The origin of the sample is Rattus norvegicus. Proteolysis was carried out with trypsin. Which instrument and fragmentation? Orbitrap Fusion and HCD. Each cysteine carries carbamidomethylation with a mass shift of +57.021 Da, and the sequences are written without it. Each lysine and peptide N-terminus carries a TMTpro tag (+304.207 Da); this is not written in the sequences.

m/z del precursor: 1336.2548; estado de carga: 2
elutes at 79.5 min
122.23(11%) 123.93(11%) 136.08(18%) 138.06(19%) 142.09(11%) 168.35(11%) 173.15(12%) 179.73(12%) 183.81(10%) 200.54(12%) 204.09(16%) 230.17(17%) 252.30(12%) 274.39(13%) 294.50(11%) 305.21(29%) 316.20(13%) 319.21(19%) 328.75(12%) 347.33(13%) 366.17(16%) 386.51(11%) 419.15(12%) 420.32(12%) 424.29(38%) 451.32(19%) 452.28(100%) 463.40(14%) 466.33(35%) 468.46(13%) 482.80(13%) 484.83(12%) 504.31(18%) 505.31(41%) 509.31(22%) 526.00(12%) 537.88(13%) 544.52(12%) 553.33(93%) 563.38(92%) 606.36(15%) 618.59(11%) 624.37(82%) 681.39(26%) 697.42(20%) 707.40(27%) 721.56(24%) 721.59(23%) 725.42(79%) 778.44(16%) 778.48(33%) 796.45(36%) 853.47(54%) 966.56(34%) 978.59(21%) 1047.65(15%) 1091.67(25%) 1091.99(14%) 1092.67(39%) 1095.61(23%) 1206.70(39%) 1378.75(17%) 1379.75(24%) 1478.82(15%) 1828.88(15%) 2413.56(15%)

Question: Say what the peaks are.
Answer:
305.21,tag ion
424.29,a1
451.32,y1
452.28,b1
553.33,b2
606.36,b3-H2O
624.37,b3
681.39,y10-H2O^2+
697.42,a4
707.40,b4-H2O
725.42,b4
778.44,b5-H2O
796.45,b5
853.47,b6
966.56,b7

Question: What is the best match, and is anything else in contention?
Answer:
1. FTATAGIQVVGDDLTVTNLK	highly likely